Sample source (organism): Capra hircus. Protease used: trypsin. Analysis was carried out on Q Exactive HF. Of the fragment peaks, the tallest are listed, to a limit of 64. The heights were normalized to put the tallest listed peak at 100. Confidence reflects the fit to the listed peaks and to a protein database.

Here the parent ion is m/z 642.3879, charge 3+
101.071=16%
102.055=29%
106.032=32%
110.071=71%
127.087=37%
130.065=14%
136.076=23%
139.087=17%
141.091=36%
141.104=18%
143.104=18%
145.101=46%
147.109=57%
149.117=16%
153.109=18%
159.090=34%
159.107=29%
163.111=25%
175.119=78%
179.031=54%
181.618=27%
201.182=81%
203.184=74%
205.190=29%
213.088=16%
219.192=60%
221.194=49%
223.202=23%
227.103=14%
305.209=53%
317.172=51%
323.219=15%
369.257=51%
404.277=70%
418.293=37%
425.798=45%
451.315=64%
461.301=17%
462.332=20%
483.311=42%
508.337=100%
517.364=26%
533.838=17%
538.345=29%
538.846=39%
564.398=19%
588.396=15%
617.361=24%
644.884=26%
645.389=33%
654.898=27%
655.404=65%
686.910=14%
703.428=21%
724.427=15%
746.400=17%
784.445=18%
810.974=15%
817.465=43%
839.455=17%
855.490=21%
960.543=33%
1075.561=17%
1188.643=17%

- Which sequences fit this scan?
  (+304.21)-K(+304.21)IDTIEIITDR
Probability correct: 0.99

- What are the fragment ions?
  175.119,y1
369.257,b1^2+
425.798,b2^2+
483.311,b3^2+
960.543,y8
102.055,immonium E
654.898,b6^2+
617.361,y5
1075.561,y9
1188.643,y10
533.838,b4^2+
746.400,y6

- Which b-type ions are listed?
  b1, b2, b3, b4 and b6.

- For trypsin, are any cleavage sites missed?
  n = 1; after K1.

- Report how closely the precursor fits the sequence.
  Compared with the calculated m/z (642.3891), the error amounts to -1.9 ppm.